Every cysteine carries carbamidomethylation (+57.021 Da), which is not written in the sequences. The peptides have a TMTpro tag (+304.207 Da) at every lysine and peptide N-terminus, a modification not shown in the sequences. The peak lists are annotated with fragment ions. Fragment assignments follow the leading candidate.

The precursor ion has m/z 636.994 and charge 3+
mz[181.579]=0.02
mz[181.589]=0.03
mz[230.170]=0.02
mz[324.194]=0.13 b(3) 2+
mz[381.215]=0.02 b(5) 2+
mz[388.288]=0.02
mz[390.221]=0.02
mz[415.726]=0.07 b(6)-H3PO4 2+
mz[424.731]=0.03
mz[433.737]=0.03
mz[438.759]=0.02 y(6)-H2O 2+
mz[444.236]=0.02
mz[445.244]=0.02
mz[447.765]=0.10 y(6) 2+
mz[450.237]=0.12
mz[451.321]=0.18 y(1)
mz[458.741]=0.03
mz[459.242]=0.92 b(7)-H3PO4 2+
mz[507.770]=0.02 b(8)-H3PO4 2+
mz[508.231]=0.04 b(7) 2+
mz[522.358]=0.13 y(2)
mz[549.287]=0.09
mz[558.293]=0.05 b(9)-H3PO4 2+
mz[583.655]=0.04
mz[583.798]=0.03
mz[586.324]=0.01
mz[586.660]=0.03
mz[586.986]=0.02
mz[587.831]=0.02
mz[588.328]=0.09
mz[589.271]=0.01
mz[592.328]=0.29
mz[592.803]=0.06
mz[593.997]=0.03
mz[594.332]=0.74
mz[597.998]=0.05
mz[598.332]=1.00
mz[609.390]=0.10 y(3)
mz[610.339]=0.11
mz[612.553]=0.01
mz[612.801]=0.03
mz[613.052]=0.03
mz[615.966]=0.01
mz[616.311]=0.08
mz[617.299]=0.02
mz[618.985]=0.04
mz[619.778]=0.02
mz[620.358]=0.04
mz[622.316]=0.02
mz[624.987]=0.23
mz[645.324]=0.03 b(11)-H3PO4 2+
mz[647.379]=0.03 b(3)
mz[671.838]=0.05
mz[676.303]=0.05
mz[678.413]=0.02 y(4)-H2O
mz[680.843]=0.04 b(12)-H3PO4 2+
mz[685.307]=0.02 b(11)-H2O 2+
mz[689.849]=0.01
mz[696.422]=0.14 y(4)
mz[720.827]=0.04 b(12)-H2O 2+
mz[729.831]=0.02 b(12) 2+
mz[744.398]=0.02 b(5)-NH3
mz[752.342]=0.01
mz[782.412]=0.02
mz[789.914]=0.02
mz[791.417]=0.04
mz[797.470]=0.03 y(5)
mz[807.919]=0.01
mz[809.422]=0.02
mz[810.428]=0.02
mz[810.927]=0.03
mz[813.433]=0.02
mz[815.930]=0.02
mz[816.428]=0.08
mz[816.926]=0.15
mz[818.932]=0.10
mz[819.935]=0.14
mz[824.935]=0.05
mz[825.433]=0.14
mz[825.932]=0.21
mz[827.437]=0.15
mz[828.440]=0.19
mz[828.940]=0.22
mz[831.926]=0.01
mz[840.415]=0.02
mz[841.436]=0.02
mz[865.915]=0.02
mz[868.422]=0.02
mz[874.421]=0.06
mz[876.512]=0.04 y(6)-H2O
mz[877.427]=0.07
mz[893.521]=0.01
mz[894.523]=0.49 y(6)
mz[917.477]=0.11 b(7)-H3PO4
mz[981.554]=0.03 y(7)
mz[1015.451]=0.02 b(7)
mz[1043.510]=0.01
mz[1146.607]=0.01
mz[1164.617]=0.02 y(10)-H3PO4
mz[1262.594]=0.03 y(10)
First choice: ARDGGS(ph)SPTSSAK
Posterior probability: 60%
Alternatives: ARDGGSS(ph)PTSSAK [35%]
The fragments leave the site open.

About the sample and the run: Origin (species): Plasmodium falciparum 3D7. Experimental condition: strain: 3D7; material: schizonts; treatment: compound 2 for 2 h then washout for 15 min; extract: phosphopeptides (SMOAC TiO2 and Fe-NTA), high pH reversed-phase fraction; tmt mix: PKG-GFP control, pkg T695A and pkg T695E lines (rapamycin treated), 3 biological x 2 technical replicates; fraction: 4. The enzyme used for digestion was trypsin. Spectra from Orbitrap Eclipse, fragmentation method CID.